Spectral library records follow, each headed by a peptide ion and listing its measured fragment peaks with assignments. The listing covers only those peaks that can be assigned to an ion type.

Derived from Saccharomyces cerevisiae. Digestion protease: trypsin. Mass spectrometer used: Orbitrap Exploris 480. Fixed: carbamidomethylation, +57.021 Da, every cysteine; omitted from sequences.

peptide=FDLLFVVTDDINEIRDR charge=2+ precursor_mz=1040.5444
120.0808 87 imm. F
175.1189 82 y1
263.1030 26 b2
342.2028 16 internal DLL
376.1874 81 b3
461.2790 18 a4
489.2722 36 b4
515.7635 20 y8++
516.2676 22 y8++ isotope
559.3320 15 y4
636.3401 25 b5
735.4037 31 b6
796.4164 23 y13++
887.4612 21 b15-NH3++
897.4833 20 y7-H2O
909.4912 74 y15++
909.9911 100 y15++ isotope
915.5076 44 y7
1012.5261 15 y8-H2O
1013.5106 24 y8-NH3
1030.5314 37 y8
1031.5341 38 precursor-H2O++
1032.0204 27 precursor-NH3++
1128.5446 16 y9-NH3
1229.5896 17 y10-NH3
1328.6503 29 y11-NH3
How sure: 0.90